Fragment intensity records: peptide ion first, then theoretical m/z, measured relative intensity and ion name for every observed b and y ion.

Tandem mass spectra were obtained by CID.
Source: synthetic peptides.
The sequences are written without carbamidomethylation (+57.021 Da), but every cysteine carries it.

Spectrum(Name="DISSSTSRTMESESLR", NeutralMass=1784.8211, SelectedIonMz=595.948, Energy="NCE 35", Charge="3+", peaks=[
    (175.119, 6, "y1"),
    (229.118, 51, "b2"),
    (288.203, 10, "y2"),
    (296.158, 3, "y5^2"),
    (316.150, 13, "b3"),
    (360.680, 5, "y6^2"),
    (375.235, 32, "y3"),
    (403.182, 6, "b4"),
    (417.701, 9, "b8^2"),
    (426.200, 8, "y7^2"),
    (468.225, 19, "b9^2"),
    (476.724, 3, "y8^2"),
    (490.214, 10, "b5"),
    (504.278, 21, "y4"),
    (533.745, 29, "b10^2"),
    (554.774, 26, "y9^2"),
    (591.262, 10, "b6"),
    (591.310, 10, "y5"),
    (641.783, 11, "b12^2"),
    (648.814, 41, "y11^2"),
    (678.294, 7, "b7"),
    (692.330, 90, "y12^2"),
    (706.304, 27, "b13^2"),
    (720.352, 70, "y6"),
    (735.846, 111, "y13^2"),
    (749.820, 12, "b14^2"),
    (779.362, 999, "y14^2"),
    (806.362, 16, "b15^2"),
    (834.395, 5, "b8"),
    (851.393, 18, "y7"),
    (935.443, 11, "b9"),
    (952.440, 7, "y8"),
    (1066.483, 6, "b10"),
    (1108.542, 1, "y9"),
    (1195.526, 1, "b11"),
    (1195.574, 1, "y10"),
    (1282.558, 1, "b12")
])

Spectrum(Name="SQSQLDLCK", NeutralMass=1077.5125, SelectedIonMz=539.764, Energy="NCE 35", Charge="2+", peaks=[
    (216.098, 478, "b2"),
    (268.131, 86, "y4^2"),
    (307.143, 204, "y2"),
    (324.673, 1, "y5^2"),
    (420.228, 252, "y3"),
    (431.188, 50, "b4"),
    (535.254, 6, "y4"),
    (544.273, 106, "b5"),
    (648.339, 324, "y5"),
    (659.299, 101, "b6"),
    (772.384, 58, "b7"),
    (776.397, 320, "y6"),
    (863.429, 999, "y7"),
    (932.414, 99, "b8"),
    (991.488, 1, "y8")
])

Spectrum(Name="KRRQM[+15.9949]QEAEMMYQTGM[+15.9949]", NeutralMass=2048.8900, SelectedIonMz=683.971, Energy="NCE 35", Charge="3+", peaks=[
    (221.156, 1, "b3^2"),
    (223.075, 58, "y2"),
    (285.185, 3, "b4^2"),
    (285.203, 3, "b2"),
    (324.122, 111, "y3"),
    (441.304, 7, "b3"),
    (452.181, 40, "y4"),
    (487.253, 22, "b7^2"),
    (569.363, 23, "b4"),
    (587.293, 49, "b9^2"),
    (615.244, 48, "y5"),
    (652.814, 263, "b10^2"),
    (716.398, 3, "b5"),
    (718.334, 189, "b11^2"),
    (746.285, 16, "y6"),
    (799.865, 350, "b12^2"),
    (844.457, 3, "b6"),
    (863.895, 999, "b13^2"),
    (877.325, 18, "y7"),
    (883.354, 23, "y14^2"),
    (914.419, 204, "b14^2"),
    (942.929, 755, "b15^2"),
    (961.405, 19, "y15^2"),
    (973.500, 6, "b7"),
    (1006.368, 2, "y8"),
    (1044.537, 1, "b8"),
    (1077.405, 3, "y9"),
    (1173.579, 1, "b9"),
    (1206.448, 1, "y10")
])

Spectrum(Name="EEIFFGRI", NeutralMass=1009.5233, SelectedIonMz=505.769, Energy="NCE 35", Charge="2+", peaks=[
    (259.092, 63, "b2"),
    (288.203, 30, "y2"),
    (320.184, 15, "y5^2"),
    (345.224, 999, "y3"),
    (372.177, 73, "b3"),
    (376.726, 107, "y6^2"),
    (440.222, 63, "b7^2"),
    (492.293, 689, "y4"),
    (519.245, 15, "b4"),
    (639.361, 415, "y5"),
    (666.313, 29, "b5"),
    (723.335, 4, "b6"),
    (752.445, 111, "y6"),
    (879.436, 14, "b7"),
    (881.488, 1, "y7")
])

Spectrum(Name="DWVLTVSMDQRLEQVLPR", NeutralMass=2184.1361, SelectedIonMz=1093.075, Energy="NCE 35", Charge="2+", peaks=[
    (302.114, 2, "b2"),
    (385.256, 45, "y3"),
    (401.182, 65, "b3"),
    (484.324, 82, "y4"),
    (514.266, 22, "b4"),
    (569.838, 999, "y9^2"),
    (612.383, 275, "y5"),
    (615.314, 28, "b5"),
    (627.352, 22, "y10^2"),
    (666.324, 14, "b11^2"),
    (692.872, 15, "y11^2"),
    (714.382, 22, "b6"),
    (722.866, 8, "b12^2"),
    (736.388, 52, "y12^2"),
    (741.425, 73, "y6"),
    (785.922, 47, "y13^2"),
    (787.388, 14, "b13^2"),
    (801.414, 34, "b7"),
    (836.446, 71, "y14^2"),
    (851.417, 23, "b14^2"),
    (854.509, 180, "y7"),
    (892.988, 62, "y15^2"),
    (932.455, 35, "b8"),
    (957.493, 27, "b16^2"),
    (1006.019, 11, "b17^2"),
    (1010.611, 40, "y8"),
    (1047.482, 48, "b9"),
    (1138.669, 540, "y9"),
    (1175.540, 12, "b10"),
    (1253.696, 39, "y10"),
    (1331.641, 66, "b11"),
    (1384.737, 20, "y11"),
    (1444.725, 34, "b12"),
    (1471.769, 57, "y12"),
    (1570.837, 14, "y13"),
    (1573.768, 275, "b13"),
    (1671.885, 6, "y14"),
    (1701.827, 25, "b14"),
    (1784.969, 10, "y15"),
    (1800.895, 69, "b15"),
    (1884.037, 1, "y16"),
    (1913.979, 122, "b16")
])

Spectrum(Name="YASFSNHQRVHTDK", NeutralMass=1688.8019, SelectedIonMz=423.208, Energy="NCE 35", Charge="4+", peaks=[
    (131.574, 9, "y2^2"),
    (147.113, 146, "y1"),
    (167.420, 2, "y4^3"),
    (182.097, 6, "y3^2"),
    (200.443, 3, "y5^3"),
    (235.108, 999, "b2"),
    (252.477, 3, "y6^3"),
    (262.140, 19, "y2"),
    (295.163, 5, "y7^3"),
    (300.161, 4, "y5^2"),
    (322.140, 63, "b3"),
    (340.849, 73, "y8^3"),
    (363.187, 36, "y3"),
    (364.505, 28, "b9^3"),
    (378.212, 77, "y6^2"),
    (397.528, 38, "b10^3"),
    (404.175, 41, "b7^2"),
    (407.874, 317, "y10^3"),
    (442.241, 187, "y7^2"),
    (443.215, 35, "b11^3"),
    (469.208, 22, "b4"),
    (500.246, 37, "y4"),
    (515.239, 279, "b13^3"),
    (567.792, 60, "y9^2"),
    (599.315, 17, "y5"),
    (664.318, 87, "b11^2"),
    (670.283, 3, "b6"),
    (684.842, 129, "y11^2"),
    (714.842, 1, "b12^2"),
    (728.358, 25, "y12^2"),
    (755.416, 6, "y6"),
    (772.355, 2, "b13^2"),
    (807.342, 1, "b7"),
    (1020.533, 1, "y8")
])

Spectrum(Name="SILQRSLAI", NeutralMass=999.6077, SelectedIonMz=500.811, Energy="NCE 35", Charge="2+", peaks=[
    (201.123, 204, "b2"),
    (203.139, 351, "y2"),
    (280.182, 1, "y5^2"),
    (299.687, 3, "b5^2"),
    (314.207, 92, "b3"),
    (316.223, 46, "y3"),
    (343.203, 7, "b6^2"),
    (344.211, 4, "y6^2"),
    (399.745, 48, "b7^2"),
    (400.753, 735, "y7^2"),
    (403.255, 58, "y4"),
    (435.264, 999, "b8^2"),
    (442.266, 56, "b4"),
    (457.295, 19, "y8^2"),
    (559.356, 183, "y5"),
    (598.367, 144, "b5"),
    (685.399, 97, "b6"),
    (687.415, 259, "y6"),
    (798.483, 777, "b7"),
    (800.499, 543, "y7"),
    (869.520, 525, "b8"),
    (913.583, 1, "y8")
])

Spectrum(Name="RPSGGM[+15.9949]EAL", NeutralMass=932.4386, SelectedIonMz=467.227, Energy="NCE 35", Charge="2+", peaks=[
    (132.102, 4, "y1"),
    (203.139, 28, "y2"),
    (228.122, 1, "b5^2"),
    (254.161, 39, "b2"),
    (301.639, 6, "b6^2"),
    (332.182, 8, "y3"),
    (341.193, 6, "b3"),
    (366.161, 123, "b7^2"),
    (398.215, 3, "b4"),
    (401.679, 999, "b8^2"),
    (455.236, 5, "b5"),
    (479.217, 2, "y4"),
    (536.238, 1, "y5"),
    (593.260, 4, "y6"),
    (602.271, 33, "b6"),
    (680.292, 20, "y7"),
    (731.314, 94, "b7"),
    (777.345, 1, "y8"),
    (802.351, 158, "b8")
])

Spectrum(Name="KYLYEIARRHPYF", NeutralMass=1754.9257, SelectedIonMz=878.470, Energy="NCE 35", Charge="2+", peaks=[
    (292.166, 29, "b2"),
    (329.150, 93, "y2"),
    (405.250, 104, "b3"),
    (426.202, 422, "y3"),
    (438.235, 69, "y6^2"),
    (441.242, 75, "b7^2"),
    (473.754, 11, "y7^2"),
    (519.293, 65, "b8^2"),
    (530.296, 190, "y8^2"),
    (563.261, 262, "y4"),
    (568.313, 151, "b4"),
    (594.817, 56, "y9^2"),
    (597.343, 367, "b9^2"),
    (665.873, 723, "b10^2"),
    (676.349, 152, "y10^2"),
    (697.356, 342, "b5"),
    (714.399, 196, "b11^2"),
    (719.362, 574, "y5"),
    (732.891, 509, "y11^2"),
    (795.931, 999, "b12^2"),
    (810.440, 243, "b6"),
    (814.423, 793, "y12^2"),
    (881.477, 60, "b7"),
    (946.501, 56, "y7"),
    (1037.578, 511, "b8"),
    (1059.585, 513, "y8"),
    (1188.627, 6, "y9"),
    (1193.679, 614, "b9"),
    (1330.738, 34, "b10"),
    (1351.691, 9, "y10"),
    (1464.775, 47, "y11")
])

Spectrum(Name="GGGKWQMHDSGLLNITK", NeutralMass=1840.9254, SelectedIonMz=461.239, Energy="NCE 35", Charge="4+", peaks=[
    (147.113, 15, "y1"),
    (172.072, 1, "b3"),
    (181.126, 7, "y3^2"),
    (238.147, 91, "y4^2"),
    (248.160, 88, "y2"),
    (294.689, 162, "y5^2"),
    (294.806, 162, "b8^3"),
    (300.167, 4, "b4"),
    (307.656, 4, "b6^2"),
    (333.148, 5, "b9^3"),
    (351.231, 13, "y6^2"),
    (361.245, 132, "y3"),
    (362.159, 30, "b10^3"),
    (373.176, 3, "b7^2"),
    (379.742, 1, "y7^2"),
    (381.166, 10, "b11^3"),
    (418.861, 35, "b12^3"),
    (423.258, 6, "y8^2"),
    (441.706, 15, "b8^2"),
    (452.903, 50, "y12^3"),
    (475.287, 501, "y4"),
    (486.246, 14, "b5"),
    (494.570, 75, "b14^3"),
    (499.219, 4, "b9^2"),
    (532.265, 62, "b15^3"),
    (542.735, 6, "b10^2"),
    (549.301, 4, "y10^2"),
    (571.246, 889, "b11^2"),
    (576.635, 57, "y15^3"),
    (588.372, 147, "y5"),
    (595.642, 3, "y16^3"),
    (614.305, 23, "b6"),
    (614.821, 23, "y11^2"),
    (627.788, 999, "b12^2"),
    (678.851, 1, "y12^2"),
    (684.330, 300, "b13^2"),
    (701.456, 2, "y6"),
    (741.351, 166, "b14^2"),
    (745.345, 1, "b7"),
    (758.477, 1, "y7"),
    (771.890, 1, "y13^2"),
    (797.893, 7, "b15^2"),
    (835.938, 1, "y14^2"),
    (845.509, 1, "y8"),
    (864.448, 1, "y15^2"),
    (997.431, 1, "b9"),
    (1084.463, 1, "b10")
])